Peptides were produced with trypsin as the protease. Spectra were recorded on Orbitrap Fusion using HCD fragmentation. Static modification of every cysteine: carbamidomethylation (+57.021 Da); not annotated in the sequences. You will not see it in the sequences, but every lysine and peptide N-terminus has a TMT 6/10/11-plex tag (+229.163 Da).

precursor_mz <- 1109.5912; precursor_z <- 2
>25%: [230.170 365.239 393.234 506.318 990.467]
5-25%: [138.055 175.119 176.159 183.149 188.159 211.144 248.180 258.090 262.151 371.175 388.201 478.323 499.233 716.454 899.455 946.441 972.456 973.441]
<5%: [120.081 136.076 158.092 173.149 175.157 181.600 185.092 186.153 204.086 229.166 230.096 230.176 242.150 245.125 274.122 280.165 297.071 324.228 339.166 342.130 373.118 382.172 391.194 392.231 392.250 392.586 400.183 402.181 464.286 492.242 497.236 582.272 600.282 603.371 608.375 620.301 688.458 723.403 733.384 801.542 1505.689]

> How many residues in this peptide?
The peptide has 17 residues.

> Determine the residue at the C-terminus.
R = arginine.

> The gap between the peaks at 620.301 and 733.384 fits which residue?
The peaks are 113.083 apart, matching leucine or isoleucine (L/I) with residue mass 113.084.

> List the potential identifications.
{"YIPLIQGVDPCLQTESR": 0.99}

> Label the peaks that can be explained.
136.08 is Y immonium, 158.09 is y1-NH3, 175.12 is y1, 183.15 is int IP-CO, 211.14 is int IP, 230.10 is int PC-CO, 230.17 is cleaved tag, 242.15 is int IQ, 245.13 is y2-NH3, 258.09 is int PC, 262.15 is y2, 274.12 is int CL, 324.23 is int IPL, 365.24 is a1, 371.18 is int PCL, 373.12 is int DPC, 391.19 is y3, 393.23 is b1, 400.18 is int QGVD, 402.18 is int CLQ, 478.32 is a2, 492.24 is y4, 499.23 is int PCLQ, 506.32 is b2, 600.28 is int PCLQT, 603.37 is b3, 608.38 is int PLIQGV, 620.30 is y5, 688.46 is a4, 716.45 is b4, 733.38 is y6, 972.46 is y8-H2O, 973.44 is y8-NH3, 990.47 is y8

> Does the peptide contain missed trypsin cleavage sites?
No, none.

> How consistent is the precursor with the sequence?
Compared with the calculated m/z (1109.5906), the error amounts to +0.5 ppm.

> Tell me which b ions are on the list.
b1, b2, b3 and b4.

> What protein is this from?
Disco-interacting protein 2 homolog A (Dip2a, F1LZ43), residues 49 to 65.